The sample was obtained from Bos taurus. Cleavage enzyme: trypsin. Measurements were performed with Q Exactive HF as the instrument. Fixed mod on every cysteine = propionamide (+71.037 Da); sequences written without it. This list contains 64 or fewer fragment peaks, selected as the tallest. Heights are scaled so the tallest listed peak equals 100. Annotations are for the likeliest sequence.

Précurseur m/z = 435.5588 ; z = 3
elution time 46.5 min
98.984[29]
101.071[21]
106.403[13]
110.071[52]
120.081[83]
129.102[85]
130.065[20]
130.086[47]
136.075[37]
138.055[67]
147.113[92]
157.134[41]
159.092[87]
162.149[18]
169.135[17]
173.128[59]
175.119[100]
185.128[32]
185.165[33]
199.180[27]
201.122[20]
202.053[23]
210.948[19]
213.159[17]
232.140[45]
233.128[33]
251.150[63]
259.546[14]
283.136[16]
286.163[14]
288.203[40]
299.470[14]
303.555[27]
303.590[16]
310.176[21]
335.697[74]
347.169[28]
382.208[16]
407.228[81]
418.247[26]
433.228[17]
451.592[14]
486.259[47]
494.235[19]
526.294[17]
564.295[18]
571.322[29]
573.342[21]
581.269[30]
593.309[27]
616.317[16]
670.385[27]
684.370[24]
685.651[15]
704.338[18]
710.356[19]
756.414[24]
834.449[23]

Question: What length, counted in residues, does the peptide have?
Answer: The peptide is 13 residues long.

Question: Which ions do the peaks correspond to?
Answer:
m/z 175.119: y1
m/z 120.081: imm. F
m/z 232.140: y2
m/z 581.269: y5
m/z 347.169: y3
m/z 494.235: y4
m/z 382.208: b4
m/z 283.136: b3

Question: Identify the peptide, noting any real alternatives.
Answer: NPAVLSAASFDGR
P(correct): 99%
Could also be: none

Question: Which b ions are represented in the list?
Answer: b3 and b4.

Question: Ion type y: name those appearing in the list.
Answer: y1, y2, y3, y4 and y5.